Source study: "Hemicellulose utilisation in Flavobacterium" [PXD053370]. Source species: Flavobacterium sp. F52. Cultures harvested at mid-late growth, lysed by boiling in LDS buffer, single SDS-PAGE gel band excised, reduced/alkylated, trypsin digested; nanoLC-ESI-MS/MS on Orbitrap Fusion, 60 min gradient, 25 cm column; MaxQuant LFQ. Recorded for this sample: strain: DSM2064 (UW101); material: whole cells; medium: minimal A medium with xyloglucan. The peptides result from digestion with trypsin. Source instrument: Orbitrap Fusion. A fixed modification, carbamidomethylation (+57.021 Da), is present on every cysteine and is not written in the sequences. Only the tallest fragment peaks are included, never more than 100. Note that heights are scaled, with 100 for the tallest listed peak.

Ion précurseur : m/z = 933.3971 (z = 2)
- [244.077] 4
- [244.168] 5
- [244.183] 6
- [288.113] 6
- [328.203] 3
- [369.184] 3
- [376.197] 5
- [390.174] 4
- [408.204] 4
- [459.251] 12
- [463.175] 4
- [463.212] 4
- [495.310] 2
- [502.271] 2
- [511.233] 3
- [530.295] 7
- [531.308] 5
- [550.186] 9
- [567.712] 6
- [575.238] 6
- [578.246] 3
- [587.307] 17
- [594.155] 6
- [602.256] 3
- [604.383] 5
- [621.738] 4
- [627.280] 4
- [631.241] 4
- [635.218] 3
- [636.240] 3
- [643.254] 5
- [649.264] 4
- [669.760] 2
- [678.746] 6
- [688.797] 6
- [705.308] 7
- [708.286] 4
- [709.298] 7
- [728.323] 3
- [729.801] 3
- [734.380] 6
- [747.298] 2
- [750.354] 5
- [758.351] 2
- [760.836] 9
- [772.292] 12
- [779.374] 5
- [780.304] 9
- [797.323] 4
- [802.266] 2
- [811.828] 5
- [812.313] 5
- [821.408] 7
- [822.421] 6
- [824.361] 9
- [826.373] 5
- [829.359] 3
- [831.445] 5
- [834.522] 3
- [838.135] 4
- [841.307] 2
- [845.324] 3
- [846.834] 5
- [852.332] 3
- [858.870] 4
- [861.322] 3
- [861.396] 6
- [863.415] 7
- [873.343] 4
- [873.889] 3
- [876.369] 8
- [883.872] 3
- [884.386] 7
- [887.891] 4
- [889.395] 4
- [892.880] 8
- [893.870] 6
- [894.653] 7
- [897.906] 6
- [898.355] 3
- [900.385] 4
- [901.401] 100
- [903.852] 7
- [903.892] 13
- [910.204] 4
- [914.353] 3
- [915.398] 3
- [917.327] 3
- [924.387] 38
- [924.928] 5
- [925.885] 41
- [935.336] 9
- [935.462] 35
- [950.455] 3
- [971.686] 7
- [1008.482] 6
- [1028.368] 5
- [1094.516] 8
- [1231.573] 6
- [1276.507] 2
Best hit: AM[Oxidation]QCQHSGESFGANTPK
Certainty: secure, 99%
Runners-up: n/a
Mods: oxidation on M2; Molecular formula: C75H116N24O28S2; Calculated monoisotopic mass: 1864.7832 Da; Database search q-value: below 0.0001; Order not fixed by the main ion series: A1-M2, Q3-Q5, S7-G8, N14-T15, P16-K17
Peak assignments: 244.168 (y2); 390.174 (internal-FGAN); 459.251 (y4); 530.295 (y5); 587.307 (y6); 631.241 (b11-H2O²⁺); 635.218 (b5); 708.286 (b6-CH4SO); 734.380 (y7); 772.292 (b6); 811.828 (b15²⁺); 821.408 (y8); 824.361 (y15²⁺); 841.307 (b7-H2O); 901.401 (prec-CH4SO²⁺); 924.387 (prec-H2O²⁺); 950.455 (y9); 1028.368 (b9-NH3); 1094.516 (y11); 1231.573 (y12)